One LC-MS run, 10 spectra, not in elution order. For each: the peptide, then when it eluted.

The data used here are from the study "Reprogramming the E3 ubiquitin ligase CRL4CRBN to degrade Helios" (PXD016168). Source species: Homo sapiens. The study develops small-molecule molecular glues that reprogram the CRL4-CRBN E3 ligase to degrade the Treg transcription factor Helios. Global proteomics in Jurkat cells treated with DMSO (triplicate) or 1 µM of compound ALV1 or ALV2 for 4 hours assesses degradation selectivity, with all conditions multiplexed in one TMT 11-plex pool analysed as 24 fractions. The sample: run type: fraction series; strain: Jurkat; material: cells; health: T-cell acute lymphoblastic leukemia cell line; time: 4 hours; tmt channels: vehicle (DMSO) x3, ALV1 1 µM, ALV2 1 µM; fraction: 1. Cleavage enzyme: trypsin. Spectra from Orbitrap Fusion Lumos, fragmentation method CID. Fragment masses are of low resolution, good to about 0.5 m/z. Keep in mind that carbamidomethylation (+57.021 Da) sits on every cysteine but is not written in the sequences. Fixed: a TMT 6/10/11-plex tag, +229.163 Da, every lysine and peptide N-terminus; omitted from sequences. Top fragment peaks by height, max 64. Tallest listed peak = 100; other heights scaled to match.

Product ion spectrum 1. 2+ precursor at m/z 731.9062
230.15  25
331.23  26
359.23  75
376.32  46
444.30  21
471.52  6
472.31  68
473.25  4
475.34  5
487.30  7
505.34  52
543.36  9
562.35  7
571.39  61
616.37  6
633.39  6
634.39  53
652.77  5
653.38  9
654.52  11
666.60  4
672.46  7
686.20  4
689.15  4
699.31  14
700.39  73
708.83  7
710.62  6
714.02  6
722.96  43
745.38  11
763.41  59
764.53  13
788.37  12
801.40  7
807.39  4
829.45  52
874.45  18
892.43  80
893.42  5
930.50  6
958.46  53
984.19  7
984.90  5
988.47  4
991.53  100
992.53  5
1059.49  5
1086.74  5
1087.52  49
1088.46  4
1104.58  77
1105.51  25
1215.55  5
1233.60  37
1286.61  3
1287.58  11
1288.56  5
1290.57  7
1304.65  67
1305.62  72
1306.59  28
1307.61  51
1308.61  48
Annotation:
331.23 → a1
359.23 → b1
376.32 → y1
444.30 → a2
472.31 → b2
473.25 → b2 iso1
505.34 → y2
543.36 → a3
571.39 → b3
616.37 → y3-18
634.39 → y3
672.46 → a4
700.39 → b4
722.96 → parent-18^2
745.38 → y4-18
763.41 → y4
764.53 → y4 iso1
801.40 → a5
829.45 → b5
874.45 → y5-18
892.43 → y5
893.42 → y5 iso1
930.50 → a6
958.46 → b6
991.53 → y6
992.53 → y6 iso1
1059.49 → a7
1086.74 → y7-18
1087.52 → b7
1088.46 → b7 iso1
1104.58 → y7
1105.51 → y7 iso1
Sequence: EIVEEEEK
Probability: 0.99
Elution time: 35.3 minutes

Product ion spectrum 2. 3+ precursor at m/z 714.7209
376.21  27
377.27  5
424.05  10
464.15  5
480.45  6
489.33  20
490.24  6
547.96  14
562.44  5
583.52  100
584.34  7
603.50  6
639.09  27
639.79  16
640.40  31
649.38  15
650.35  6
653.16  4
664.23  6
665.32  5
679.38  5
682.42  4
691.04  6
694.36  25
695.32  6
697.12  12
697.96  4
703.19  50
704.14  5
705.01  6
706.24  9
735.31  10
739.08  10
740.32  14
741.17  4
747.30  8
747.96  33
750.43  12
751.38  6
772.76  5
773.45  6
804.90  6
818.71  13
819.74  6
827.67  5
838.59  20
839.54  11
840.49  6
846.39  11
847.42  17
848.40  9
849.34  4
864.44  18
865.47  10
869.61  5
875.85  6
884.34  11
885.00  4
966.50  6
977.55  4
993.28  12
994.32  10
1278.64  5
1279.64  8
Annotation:
376.21 → y1
377.27 → y1 iso1
489.33 → y2
490.24 → y2 iso1
547.96 → b7^2
583.52 → b8^2
639.79 → b9^2
649.38 → y3
650.35 → y3 iso1
697.12 → b10^2
747.30 → b11^2
750.43 → y4
751.38 → y4 iso1
846.39 → y5-18
847.42 → y5-17
848.40 → y5-17 iso1
864.44 → y5
865.47 → y5 iso1
884.34 → b13^2
966.50 → b6
977.55 → y6
1278.64 → b9
Sequence: MSYQVQQAINTCLK
Probability: 0.99
Elution time: 129.9 minutes

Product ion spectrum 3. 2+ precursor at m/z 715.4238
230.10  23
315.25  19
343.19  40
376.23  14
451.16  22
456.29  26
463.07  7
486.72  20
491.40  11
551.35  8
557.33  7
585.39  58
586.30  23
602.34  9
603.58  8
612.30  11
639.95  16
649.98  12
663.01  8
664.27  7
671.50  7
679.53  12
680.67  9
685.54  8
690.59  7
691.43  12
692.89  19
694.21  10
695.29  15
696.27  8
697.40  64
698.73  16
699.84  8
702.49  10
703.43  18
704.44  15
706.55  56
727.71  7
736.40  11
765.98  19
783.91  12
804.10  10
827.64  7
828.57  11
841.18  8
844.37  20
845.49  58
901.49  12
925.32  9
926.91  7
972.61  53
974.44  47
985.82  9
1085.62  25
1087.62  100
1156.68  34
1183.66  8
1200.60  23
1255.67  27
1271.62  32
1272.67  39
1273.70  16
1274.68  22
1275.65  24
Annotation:
315.25 → a1
343.19 → b1
456.29 → b2
557.33 → a3
585.39 → b3
586.30 → y6
706.55 → parent-18^2
844.37 → b5
845.49 → y8
901.49 → b6
972.61 → b7
974.44 → y9
1085.62 → b8
1087.62 → y10
1156.68 → b9
1255.67 → b10
Sequence: LLEQMGALAVR
Probability: 0.99
Elution time: 152.6 minutes

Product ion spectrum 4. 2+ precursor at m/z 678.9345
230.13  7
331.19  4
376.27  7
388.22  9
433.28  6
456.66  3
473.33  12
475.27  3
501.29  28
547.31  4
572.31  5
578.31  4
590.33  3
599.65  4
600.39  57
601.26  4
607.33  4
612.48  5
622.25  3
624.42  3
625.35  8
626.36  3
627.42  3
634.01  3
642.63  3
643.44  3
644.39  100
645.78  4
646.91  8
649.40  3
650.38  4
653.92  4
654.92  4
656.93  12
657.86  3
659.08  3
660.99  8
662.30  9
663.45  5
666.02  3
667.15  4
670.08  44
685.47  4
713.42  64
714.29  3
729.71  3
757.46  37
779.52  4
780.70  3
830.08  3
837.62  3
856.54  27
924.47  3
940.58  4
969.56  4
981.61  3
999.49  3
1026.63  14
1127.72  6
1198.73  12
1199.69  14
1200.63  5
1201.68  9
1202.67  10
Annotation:
331.19 → b1
376.27 → y1
388.22 → b2
433.28 → y2
473.33 → a3
501.29 → b3
547.31 → y3
600.39 → b4
601.26 → b4 iso1
644.39 → y4
670.08 → parent-18^2
685.47 → a5
713.42 → b5
714.29 → b5 iso1
757.46 → y5
856.54 → y6
924.47 → b7
969.56 → y7
981.61 → b8
1026.63 → y8
Sequence: TGIVLPNGK
Probability: 0.99
Elution time: 78.5 minutes

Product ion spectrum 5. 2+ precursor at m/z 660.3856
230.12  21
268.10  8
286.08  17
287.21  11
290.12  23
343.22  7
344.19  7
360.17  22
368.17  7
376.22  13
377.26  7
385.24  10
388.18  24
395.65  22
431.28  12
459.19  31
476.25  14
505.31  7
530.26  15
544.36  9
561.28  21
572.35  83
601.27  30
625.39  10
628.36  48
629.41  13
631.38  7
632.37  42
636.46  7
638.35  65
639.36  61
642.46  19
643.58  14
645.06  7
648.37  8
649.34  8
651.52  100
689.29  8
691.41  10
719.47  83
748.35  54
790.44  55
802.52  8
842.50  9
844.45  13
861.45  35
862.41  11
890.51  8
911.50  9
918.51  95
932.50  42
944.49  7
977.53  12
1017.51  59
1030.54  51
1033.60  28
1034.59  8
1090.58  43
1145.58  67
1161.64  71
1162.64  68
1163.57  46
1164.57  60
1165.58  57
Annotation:
286.08 → y2-17
360.17 → a2
385.24 → y3-17
388.18 → b2
431.28 → a3
459.19 → b3
530.26 → y4
544.36 → a4
572.35 → b4
601.27 → y5
651.52 → parent-18^2
691.41 → a5
719.47 → b5
748.35 → y6
790.44 → b6
844.45 → y7-17
861.45 → y7
862.41 → y7 iso1
890.51 → a7
918.51 → b7
932.50 → y8
1017.51 → b8
1033.60 → y9
1034.59 → y9 iso1
1145.58 → b9
Sequence: GTALFAQVQR
Probability: 0.99
Elution time: 66.9 minutes

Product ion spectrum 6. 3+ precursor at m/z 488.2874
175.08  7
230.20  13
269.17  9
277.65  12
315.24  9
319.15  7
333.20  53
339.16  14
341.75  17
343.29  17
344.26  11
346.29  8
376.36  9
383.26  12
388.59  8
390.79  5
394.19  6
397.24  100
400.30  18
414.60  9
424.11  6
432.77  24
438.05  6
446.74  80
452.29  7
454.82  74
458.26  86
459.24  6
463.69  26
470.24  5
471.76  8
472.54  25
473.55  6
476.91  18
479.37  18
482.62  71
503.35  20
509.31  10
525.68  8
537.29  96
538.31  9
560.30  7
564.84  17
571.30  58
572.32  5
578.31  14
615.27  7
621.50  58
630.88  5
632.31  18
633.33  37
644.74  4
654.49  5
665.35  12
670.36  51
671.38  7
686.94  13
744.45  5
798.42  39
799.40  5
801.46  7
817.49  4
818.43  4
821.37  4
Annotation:
175.08 → y1
269.17 → b3^2
333.20 → b4^2
397.24 → b5^2
446.74 → b6^2
458.26 → y3
459.24 → y3 iso1
463.69 → y7^2
482.62 → parent-18^3
503.35 → b7^2
509.31 → a3
537.29 → b3
538.31 → b3 iso1
571.30 → y4
572.32 → y4 iso1
665.35 → b4
670.36 → y5
671.38 → y5 iso1
798.42 → y6
799.40 → y6 iso1
Sequence: VAHQQVLPWR
Probability: 0.99
Elution time: 54.8 minutes

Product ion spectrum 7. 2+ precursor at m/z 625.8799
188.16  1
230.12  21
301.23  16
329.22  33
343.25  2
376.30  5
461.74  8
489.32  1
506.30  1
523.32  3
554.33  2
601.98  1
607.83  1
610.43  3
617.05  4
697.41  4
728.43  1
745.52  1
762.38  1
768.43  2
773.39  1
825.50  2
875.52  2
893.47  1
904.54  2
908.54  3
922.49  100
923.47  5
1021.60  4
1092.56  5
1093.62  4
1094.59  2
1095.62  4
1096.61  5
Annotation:
301.23 → a1
329.22 → b1
376.30 → y1
461.74 → y7^2
523.32 → y2
554.33 → b4
610.43 → y3
617.05 → parent-18^2
697.41 → y4
728.43 → b6
875.52 → b7
904.54 → y7-18
922.49 → y7
923.47 → y7 iso1
Sequence: VPGASSFK
Probability: 0.99
Elution time: 62.2 minutes

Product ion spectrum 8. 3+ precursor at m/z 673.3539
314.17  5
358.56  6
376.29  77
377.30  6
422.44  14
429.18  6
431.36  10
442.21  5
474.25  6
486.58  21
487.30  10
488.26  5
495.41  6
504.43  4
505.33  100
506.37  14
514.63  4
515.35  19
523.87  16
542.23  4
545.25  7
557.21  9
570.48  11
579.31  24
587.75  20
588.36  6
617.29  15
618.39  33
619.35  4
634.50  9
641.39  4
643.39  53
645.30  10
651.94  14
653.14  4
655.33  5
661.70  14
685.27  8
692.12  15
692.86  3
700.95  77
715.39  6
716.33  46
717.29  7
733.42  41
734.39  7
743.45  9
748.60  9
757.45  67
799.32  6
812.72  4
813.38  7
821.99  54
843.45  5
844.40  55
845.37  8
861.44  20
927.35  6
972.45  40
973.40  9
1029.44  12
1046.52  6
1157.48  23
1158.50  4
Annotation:
376.29 → y1
377.30 → y1 iso1
431.36 → y5^2
495.41 → y6^2
505.33 → y2
506.37 → y2 iso1
515.35 → b7^2
523.87 → y7^2
570.48 → b8-18^2
587.75 → y8^2
617.29 → b3
618.39 → y3
619.35 → y3 iso1
634.50 → b9-18^2
643.39 → b9^2
651.94 → y9^2
700.95 → b10^2
715.39 → y4-18
716.33 → b4
717.29 → b4 iso1
733.42 → y4
734.39 → y4 iso1
748.60 → b11-18^2
757.45 → b11^2
821.99 → b12^2
843.45 → y5-18
844.40 → b5
845.37 → b5 iso1
861.44 → y5
972.45 → b6
973.40 → b6 iso1
1029.44 → b7
1046.52 → y7
1157.48 → b8
1158.50 → b8 iso1
Sequence: EEEVQQGQQDLEK
Probability: 0.99
Elution time: 34.3 minutes

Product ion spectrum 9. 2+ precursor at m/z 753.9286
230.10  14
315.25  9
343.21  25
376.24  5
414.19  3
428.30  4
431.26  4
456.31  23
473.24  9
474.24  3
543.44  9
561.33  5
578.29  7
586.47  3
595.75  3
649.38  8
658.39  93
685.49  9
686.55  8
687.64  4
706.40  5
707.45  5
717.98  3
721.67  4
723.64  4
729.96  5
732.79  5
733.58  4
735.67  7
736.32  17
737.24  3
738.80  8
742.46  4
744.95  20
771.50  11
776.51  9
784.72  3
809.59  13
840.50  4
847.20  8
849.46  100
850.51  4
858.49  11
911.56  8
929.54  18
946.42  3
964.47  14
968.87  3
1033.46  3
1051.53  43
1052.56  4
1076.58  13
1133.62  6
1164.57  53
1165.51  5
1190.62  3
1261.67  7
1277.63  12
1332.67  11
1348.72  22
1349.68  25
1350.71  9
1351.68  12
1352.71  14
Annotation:
315.25 → a1
343.21 → b1
414.19 → y5-17
428.30 → a2
431.26 → y5
456.31 → b2
543.44 → b3
561.33 → y6-17
578.29 → y6
649.38 → y7
658.39 → b4
736.32 → y8
737.24 → y8 iso1
744.95 → parent-18^2
771.50 → b5
840.50 → b6-18
849.46 → y9
850.51 → y9 iso1
858.49 → b6
911.56 → b7-18
929.54 → b7
946.42 → y10-18
964.47 → y10
1033.46 → y11-18
1051.53 → y11
1052.56 → y11 iso1
1076.58 → b8
1133.62 → b9
1164.57 → y12
1165.51 → y12 iso1
1190.62 → b10
1261.67 → b11
1332.67 → b12
Sequence: LLSDLSAFGGAAR
Probability: 0.99
Elution time: 162.2 minutes

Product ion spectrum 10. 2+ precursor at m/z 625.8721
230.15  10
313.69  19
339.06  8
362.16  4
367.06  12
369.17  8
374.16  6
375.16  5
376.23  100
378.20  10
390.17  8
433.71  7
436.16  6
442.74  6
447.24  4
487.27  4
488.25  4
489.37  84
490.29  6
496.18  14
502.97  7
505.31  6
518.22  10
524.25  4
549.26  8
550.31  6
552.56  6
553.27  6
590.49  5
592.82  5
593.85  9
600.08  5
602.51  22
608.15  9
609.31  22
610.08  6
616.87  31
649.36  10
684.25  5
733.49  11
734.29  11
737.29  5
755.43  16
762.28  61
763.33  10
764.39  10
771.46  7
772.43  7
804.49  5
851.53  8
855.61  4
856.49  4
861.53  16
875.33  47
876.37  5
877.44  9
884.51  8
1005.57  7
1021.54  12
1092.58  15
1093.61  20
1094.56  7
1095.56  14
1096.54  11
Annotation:
362.16 → a1
376.23 → y1
390.17 → b1
447.24 → b2
489.37 → y2
518.22 → b3
602.51 → y3
616.87 → parent-18^2
649.36 → b4
733.49 → y4
762.28 → b5
763.33 → b5 iso1
804.49 → y5
861.53 → y6
875.33 → b6
876.37 → b6 iso1
Sequence: CGAMILK
Probability: 0.99
Elution time: 74.0 minutes